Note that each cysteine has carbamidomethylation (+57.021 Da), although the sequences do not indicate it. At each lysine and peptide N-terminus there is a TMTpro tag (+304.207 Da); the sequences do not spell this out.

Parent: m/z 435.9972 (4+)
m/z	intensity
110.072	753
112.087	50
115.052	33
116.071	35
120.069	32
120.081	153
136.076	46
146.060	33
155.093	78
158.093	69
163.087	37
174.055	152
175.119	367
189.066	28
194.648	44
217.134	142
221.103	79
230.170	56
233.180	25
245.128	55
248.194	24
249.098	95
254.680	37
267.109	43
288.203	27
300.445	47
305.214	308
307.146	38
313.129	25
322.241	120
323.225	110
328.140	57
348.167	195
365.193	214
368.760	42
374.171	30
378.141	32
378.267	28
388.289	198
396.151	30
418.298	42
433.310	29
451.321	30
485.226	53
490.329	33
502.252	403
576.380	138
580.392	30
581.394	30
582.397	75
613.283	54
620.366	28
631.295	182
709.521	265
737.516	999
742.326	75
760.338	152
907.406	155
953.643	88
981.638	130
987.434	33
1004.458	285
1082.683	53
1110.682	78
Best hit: KPFEEHW(+3.99)R
Match probability: 0.90
PTMs: oxidation to kynurenine on W7
Theoretical neutral mass: 1739.9604 Da
Explained intensity: 76%
Bonds covered: 7 of 7
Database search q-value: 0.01
Organism: Homo sapiens
Residues whose order the peaks leave open: none
Assignments: 110.072 [Imm-H], 112.087 [Imm-R-NH3], 120.081 [Imm-F], 158.093 [y1-NH3], 175.119 [y1], 217.134 [int(PF-CO)], 245.128 [int(PF)], 249.098 [int(EH-H2O)], 267.109 [int(EH)], 305.214 [intact tag], 307.146 [y4-H2O++], 328.140 [int(HW(+3.99))], 348.167 [y2-NH3], 365.193 [y2], 374.171 [int(PFE)], 378.141 [int(EEH-H2O)], 396.151 [int(EEH)], 485.226 [y3-NH3], 502.252 [y3], 613.283 [y4-H2O], 620.366 [b5++], 631.295 [y4], 709.521 [a1], 737.516 [b1], 742.326 [y5-H2O], 760.338 [y5], 907.406 [y6], 953.643 [a3], 981.638 [b3], 987.434 [y7-NH3], 1004.458 [y7], 1082.683 [a4], 1110.682 [b4]

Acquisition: Organism: Homo sapiens. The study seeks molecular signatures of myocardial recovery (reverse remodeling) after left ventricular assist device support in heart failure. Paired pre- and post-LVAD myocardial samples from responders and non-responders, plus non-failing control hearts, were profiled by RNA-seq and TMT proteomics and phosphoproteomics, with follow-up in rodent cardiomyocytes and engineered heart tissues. Proteins were cut into peptides with trypsin. MS used: Q Exactive HF-X. Where isotope peaks gave a fragment's charge, it was converted to its singly charged m/z.